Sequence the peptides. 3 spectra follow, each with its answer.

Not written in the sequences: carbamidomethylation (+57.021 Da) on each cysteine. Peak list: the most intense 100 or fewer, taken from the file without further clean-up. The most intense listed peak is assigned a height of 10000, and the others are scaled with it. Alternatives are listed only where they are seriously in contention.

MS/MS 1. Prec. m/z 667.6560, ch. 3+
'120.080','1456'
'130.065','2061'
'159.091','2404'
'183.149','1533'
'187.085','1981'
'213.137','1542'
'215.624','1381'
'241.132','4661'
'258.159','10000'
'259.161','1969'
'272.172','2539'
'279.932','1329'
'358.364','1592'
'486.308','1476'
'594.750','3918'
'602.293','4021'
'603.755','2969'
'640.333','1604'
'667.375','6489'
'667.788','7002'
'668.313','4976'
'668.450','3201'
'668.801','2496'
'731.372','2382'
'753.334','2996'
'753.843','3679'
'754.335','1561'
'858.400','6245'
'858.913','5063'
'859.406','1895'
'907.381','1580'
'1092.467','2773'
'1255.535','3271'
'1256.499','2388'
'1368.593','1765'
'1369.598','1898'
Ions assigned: 159.091 (Imm-W) | 258.159 (a2) | 259.161 (a2 iso1) | 272.172 (y2) | 486.308 (y4) | 753.334 (y12++) | 858.400 (y14++) | 1092.467 (y9) | 1255.535 (y10) | 1368.593 (y11) | 1369.598 (y11 iso1)
Call: WVPLHLYCSDEDTIPR
Reliability: 90%
Formula: C90H133N23O27S
Calculated mass: 1999.9462 Da
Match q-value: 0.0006

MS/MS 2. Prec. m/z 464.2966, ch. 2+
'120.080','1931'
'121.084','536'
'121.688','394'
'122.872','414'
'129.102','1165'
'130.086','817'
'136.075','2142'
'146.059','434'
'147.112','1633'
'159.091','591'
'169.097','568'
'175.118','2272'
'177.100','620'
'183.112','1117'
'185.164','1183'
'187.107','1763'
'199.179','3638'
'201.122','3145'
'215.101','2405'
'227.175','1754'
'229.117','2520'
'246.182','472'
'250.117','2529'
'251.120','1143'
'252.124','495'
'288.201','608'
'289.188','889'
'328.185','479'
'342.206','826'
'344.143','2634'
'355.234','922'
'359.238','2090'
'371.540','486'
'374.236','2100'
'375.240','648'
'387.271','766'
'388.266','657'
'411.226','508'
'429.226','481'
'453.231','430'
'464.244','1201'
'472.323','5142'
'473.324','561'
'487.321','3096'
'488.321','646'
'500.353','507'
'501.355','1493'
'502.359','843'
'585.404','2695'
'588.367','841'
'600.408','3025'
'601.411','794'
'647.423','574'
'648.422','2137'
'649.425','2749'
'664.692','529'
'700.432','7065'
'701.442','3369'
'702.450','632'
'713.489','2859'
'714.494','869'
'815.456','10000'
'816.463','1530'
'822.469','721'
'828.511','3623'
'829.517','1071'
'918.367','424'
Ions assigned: 129.102 (y1-H2O) | 130.086 (y1-NH3) | 147.112 (y1) | 187.107 (a2) | 215.101 (b2) | 246.182 (y2) | 328.185 (b3) | 355.234 (int(LLGA)) | 374.236 (y4) | 375.240 (y4 iso1) | 487.321 (y5) | 488.321 (y5 iso1) | 600.408 (y6) | 601.411 (y6 iso1) | 713.489 (y7) | 714.494 (y7 iso1) | 828.511 (y8) | 829.517 (y8 iso1)
Call: VDILLGAVK
Reliability: 99%
Formula: C43H78N10O12
Calculated mass: 926.5801 Da
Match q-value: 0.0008

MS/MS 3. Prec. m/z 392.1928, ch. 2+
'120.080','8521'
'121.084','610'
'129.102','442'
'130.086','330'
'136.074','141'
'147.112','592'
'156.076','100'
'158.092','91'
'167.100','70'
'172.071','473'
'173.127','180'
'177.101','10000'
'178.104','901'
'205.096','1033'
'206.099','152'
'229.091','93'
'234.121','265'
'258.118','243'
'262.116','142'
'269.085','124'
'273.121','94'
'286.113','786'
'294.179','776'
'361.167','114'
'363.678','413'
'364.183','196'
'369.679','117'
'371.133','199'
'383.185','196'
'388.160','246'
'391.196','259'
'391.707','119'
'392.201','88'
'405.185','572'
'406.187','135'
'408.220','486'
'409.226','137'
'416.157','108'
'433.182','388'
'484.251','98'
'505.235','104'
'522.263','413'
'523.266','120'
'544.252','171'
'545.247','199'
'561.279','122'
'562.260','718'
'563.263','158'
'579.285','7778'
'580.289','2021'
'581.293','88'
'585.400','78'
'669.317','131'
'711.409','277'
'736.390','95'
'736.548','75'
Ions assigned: 120.080 (Imm-F) | 121.084 (Imm-F iso1) | 129.102 (y1-H2O) | 130.086 (y1-NH3) | 147.112 (y1) | 172.071 (int(GN)) | 177.101 (a2) | 178.104 (a2 iso1) | 205.096 (b2) | 206.099 (b2 iso1) | 229.091 (int(NN)) | 234.121 (a3) | 262.116 (b3) | 286.113 (int(GNN)) | 294.179 (y2) | 363.678 (y6++) | 364.183 (y6++ iso1) | 383.185 (parent-H2O++) | 408.220 (y3) | 409.226 (y3 iso1) | 433.182 (int(FGNN)) | 505.235 (y4-NH3) | 522.263 (y4) | 523.266 (y4 iso1) | 562.260 (y5-NH3) | 563.263 (y5-NH3 iso1) | 579.285 (y5) | 580.289 (y5 iso1) | 581.293 (y5 iso2)
Call: GFGNNFK
Reliability: 99%
Formula: C36H50N10O10
Calculated mass: 782.3711 Da
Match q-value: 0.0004

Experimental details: Species of origin: Caenorhabditis elegans. Experimental condition: material: embryos; treatment: heat stress (26 °C); extract: GFP-Trap immunoprecipitation. Digestion enzyme: trypsin. The mass spectrometer used was Orbitrap Exploris 480, with HCD as the fragmentation method.